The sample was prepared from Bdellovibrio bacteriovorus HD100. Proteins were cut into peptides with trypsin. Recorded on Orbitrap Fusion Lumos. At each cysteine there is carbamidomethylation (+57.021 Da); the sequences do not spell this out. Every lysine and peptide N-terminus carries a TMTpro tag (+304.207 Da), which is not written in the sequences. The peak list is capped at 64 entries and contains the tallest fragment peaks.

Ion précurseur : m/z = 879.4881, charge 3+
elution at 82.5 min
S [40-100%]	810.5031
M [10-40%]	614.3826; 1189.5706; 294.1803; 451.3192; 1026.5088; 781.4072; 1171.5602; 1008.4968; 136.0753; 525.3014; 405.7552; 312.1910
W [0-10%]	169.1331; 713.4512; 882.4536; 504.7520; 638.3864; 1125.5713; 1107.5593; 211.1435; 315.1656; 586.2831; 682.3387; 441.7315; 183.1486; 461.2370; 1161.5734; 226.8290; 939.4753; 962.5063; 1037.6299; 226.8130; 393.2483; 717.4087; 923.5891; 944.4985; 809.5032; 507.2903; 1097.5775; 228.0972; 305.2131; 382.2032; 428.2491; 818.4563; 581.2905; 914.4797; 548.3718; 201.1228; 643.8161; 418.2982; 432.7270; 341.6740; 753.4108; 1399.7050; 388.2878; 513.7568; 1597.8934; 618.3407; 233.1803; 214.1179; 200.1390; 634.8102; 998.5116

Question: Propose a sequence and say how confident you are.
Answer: M(ox)ETVTGSYPLTVNIPVYK [99%]

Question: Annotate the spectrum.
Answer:
136.08 Y immonium
183.15 internal PL-CO
201.12 internal TV
211.14 internal PL
214.12 internal VN
294.18 internal PLT-H2O
305.21 intact tag
312.19 internal PLT
315.17 internal TVN
405.76 y4 2+
428.25 internal LTVN
451.32 y1
461.24 internal SYPL
525.30 internal PLTVN
581.29 b2
614.38 y2
618.34 b3-CH4SO
638.39 internal PLTVNI
682.34 b3
713.45 y3
717.41 b4-CH4SO
753.41 a4
781.41 b4
810.50 y4
818.46 b5-CH4SO
882.45 b5
923.59 y5
939.48 b6
962.51 b7-CH4SO
998.51 a7
1008.50 b7-H2O
1026.51 b7
1037.63 y6
1125.57 b8-CH4SO
1161.57 a8
1171.56 b8-H2O
1189.57 b8
1399.71 b10

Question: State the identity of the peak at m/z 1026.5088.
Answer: That's b7 at m/z 1026.5088, in other words the first 7 residues (METVTGS), charge 1+.

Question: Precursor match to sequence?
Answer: The calculated value is m/z 879.4882, and the resulting error is -0.1 ppm.

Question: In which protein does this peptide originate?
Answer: Uncharacterized protein (Bd2778, Q6MJJ9), residues 140 to 157.

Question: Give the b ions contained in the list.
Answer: b2, b3, b4, b5, b6, b7, b8 and b10.